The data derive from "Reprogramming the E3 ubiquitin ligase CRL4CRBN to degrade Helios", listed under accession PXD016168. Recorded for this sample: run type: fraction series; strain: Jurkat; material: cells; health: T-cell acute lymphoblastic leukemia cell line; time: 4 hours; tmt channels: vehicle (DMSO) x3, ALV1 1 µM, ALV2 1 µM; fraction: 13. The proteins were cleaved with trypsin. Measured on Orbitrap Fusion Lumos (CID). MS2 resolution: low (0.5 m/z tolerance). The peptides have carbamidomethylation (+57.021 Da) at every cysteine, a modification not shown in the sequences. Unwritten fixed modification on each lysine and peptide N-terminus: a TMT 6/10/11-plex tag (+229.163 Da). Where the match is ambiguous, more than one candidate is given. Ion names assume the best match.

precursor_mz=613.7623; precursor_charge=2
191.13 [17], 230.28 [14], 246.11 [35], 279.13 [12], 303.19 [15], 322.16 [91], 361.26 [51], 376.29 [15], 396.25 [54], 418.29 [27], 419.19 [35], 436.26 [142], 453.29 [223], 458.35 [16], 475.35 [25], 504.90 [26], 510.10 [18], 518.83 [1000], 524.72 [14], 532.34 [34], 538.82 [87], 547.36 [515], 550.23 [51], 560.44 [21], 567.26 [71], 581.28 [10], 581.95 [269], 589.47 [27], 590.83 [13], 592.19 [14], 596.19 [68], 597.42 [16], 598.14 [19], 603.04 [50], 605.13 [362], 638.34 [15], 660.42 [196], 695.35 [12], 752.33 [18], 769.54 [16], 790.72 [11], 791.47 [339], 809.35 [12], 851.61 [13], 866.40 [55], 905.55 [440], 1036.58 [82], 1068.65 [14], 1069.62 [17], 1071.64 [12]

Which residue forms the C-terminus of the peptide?
That is aspartate (D).

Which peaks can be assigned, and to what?
  191.13 y2
  322.16 y3
  361.26 b1
  418.29 b2
  419.19 y4-NH3
  436.26 y4
  475.35 b3
  532.34 b4
  550.23 y5-NH3
  567.26 y5
  589.47 b5
  605.13 prec-H2O²⁺
  660.42 b6
  791.47 b7
  866.40 y10
  905.55 b8
  1036.58 b9

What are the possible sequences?
1. MGGGGAMNMGD 99%

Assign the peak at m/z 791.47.
That peak, m/z 791.47, is b7: the first 7 residues (MGGGGAM), charge 1+.

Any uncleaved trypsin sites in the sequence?
The peptide contains none.

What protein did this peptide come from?
Splicing factor, proline- and glutamine-rich (SFPQ, P23246), residues 612 to 622.